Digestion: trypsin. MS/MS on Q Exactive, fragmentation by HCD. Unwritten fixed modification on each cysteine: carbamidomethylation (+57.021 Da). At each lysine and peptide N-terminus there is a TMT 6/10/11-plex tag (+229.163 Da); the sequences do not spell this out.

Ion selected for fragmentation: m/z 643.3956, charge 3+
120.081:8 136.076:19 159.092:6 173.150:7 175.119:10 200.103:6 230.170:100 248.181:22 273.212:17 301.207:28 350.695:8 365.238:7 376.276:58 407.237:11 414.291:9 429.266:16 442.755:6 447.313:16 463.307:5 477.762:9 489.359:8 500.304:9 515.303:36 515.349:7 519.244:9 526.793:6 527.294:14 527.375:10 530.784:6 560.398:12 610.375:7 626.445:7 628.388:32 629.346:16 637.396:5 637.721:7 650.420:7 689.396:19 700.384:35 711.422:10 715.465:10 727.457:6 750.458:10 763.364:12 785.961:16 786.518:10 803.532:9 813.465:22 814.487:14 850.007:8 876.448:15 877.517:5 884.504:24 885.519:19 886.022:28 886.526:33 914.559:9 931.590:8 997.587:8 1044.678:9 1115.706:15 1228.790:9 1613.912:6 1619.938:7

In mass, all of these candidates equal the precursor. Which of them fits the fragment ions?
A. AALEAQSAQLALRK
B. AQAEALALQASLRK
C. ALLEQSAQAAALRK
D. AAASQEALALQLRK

Answer B: AQAEALALQASLRK. The matched b and y ions number 5 for A, 17 for B, 5 for C and 3 for D.

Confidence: firm, 99%
Peak assignments: 230.170 = cleaved tag; 273.212 = a1; 301.207 = b1; 376.276 = y1; 429.266 = b2; 500.304 = b3; 515.349 = y2-NH3; 629.346 = b4; 637.396 = prec-H2O^3; 637.721 = prec-NH3^3; 650.420 = y10^2; 700.384 = b5; 715.465 = y4-NH3; 750.458 = y12^2; 803.532 = y5; 813.465 = b6; 814.487 = y13^2; 884.504 = b7; 914.559 = y6-NH3; 931.590 = y6; 997.587 = b8; 1044.678 = y7; 1115.706 = y8; 1228.790 = y9